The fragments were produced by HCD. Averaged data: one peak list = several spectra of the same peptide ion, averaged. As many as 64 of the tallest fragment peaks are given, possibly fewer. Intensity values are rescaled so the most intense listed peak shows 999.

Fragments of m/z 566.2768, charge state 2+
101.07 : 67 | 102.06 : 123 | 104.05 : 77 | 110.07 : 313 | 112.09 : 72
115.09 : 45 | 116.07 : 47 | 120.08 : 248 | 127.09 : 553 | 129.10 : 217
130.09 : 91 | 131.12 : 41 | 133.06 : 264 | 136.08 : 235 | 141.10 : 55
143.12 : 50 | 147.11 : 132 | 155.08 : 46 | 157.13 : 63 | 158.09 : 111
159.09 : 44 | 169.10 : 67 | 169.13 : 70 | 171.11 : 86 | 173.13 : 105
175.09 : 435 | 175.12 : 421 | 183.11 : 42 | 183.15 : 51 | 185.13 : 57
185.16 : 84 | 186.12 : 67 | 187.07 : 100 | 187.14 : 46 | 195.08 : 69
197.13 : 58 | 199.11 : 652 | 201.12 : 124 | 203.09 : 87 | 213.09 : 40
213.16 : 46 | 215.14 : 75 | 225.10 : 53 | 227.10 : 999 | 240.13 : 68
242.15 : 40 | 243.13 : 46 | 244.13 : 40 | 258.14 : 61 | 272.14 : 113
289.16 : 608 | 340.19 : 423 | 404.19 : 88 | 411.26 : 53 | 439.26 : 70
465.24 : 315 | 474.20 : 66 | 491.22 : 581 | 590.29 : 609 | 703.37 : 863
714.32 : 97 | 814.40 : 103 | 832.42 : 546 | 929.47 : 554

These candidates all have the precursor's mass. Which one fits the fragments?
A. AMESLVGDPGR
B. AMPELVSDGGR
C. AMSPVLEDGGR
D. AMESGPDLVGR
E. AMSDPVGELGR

Candidate B, AMPELVSDGGR.

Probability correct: 99%
Peak labels:
102.06 → immonium E
104.05 → immonium M
112.09 → immonium R-NH3
158.09 → y1-NH3
175.09 → a2
175.12 → y1
185.16 → LV-CO internal
199.11 → PE-CO internal
203.09 → b2
213.16 → LV internal
215.14 → EL-CO internal
227.10 → PE internal
243.13 → EL internal
289.16 → y3
340.19 → PEL internal
404.19 → y4
439.26 → PELV internal
465.24 → y9^2+
474.20 → y5-NH3
491.22 → y5
590.29 → y6
703.37 → y7
814.40 → y8-H2O
832.42 → y8
929.47 → y9